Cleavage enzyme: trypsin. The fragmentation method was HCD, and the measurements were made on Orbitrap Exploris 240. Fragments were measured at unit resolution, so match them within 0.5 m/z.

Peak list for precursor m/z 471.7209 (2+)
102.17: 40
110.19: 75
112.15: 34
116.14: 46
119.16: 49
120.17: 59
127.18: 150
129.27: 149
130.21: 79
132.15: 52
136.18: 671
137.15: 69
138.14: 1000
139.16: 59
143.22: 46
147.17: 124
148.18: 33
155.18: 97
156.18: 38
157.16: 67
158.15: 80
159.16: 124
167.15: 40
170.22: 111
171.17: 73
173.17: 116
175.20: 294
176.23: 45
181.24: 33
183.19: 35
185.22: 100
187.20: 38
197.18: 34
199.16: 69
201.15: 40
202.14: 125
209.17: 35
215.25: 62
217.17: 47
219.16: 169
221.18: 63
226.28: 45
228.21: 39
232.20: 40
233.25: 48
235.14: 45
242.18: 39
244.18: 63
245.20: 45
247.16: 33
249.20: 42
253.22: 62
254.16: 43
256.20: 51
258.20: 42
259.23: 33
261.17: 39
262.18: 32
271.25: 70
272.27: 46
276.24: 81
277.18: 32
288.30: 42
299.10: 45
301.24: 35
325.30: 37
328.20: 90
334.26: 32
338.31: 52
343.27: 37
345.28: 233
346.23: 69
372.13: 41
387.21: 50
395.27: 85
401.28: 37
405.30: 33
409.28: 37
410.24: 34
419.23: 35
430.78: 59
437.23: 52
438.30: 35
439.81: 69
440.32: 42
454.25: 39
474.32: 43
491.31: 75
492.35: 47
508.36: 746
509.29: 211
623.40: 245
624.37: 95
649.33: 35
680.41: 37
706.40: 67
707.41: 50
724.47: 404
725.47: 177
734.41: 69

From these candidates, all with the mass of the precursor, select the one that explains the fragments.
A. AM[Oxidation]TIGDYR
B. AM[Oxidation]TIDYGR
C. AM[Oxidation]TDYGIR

Option C, AM[Oxidation]TDYGIR. The matched b and y ions number 5 for A, 6 for B and 8 for C.

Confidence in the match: 99%
Assignments: 175.20 -> y_1+; 288.30 -> y_2+; 345.28 -> y_3+; 508.36 -> y_4+; 623.40 -> y_5+; 724.47 -> y_6+; 219.16 -> b_2+; 157.16 -> y_1-H2O+; 158.15 -> y_1-NH3+; 271.25 -> y_2-NH3+; 328.20 -> y_3-NH3+; 491.31 -> y_4-NH3+; 706.40 -> y_6-H2O+; 201.15 -> b_2-H2O+; 202.14 -> b_2-NH3+; 136.18 -> immonium Y; 509.29 -> y_4+ iso1; 624.37 -> y_5+ iso1; 725.47 -> y_6+ iso1